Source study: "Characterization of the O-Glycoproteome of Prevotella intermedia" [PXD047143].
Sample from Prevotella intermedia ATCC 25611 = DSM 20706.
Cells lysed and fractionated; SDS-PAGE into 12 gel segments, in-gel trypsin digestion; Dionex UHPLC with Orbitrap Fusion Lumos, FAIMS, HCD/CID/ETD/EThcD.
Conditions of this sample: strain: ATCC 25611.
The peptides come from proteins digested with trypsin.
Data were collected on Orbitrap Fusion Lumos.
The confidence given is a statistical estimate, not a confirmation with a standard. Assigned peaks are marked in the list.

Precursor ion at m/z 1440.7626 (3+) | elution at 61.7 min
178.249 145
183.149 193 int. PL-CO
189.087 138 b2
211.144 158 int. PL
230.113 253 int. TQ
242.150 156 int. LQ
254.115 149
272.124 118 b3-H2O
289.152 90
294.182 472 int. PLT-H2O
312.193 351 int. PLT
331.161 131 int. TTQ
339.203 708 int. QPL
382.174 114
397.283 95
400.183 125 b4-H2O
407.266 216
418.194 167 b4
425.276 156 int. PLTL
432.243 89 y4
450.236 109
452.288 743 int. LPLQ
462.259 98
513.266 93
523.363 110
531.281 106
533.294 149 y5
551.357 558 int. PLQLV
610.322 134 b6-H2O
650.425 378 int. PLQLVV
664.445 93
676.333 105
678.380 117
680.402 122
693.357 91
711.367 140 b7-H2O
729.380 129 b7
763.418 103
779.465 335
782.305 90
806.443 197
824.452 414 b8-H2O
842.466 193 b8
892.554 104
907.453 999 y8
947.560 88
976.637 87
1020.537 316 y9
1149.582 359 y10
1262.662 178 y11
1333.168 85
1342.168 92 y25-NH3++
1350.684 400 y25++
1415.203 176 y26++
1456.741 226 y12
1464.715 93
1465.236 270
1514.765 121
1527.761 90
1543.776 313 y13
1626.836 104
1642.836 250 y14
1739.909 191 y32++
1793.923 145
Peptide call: STTQPLTLPLQLVVEPAAGTTMSELVVSH(+57.02)IELPNYTEVGK
Posterior probability: 40%
Precursor neutral mass: 4319.266 Da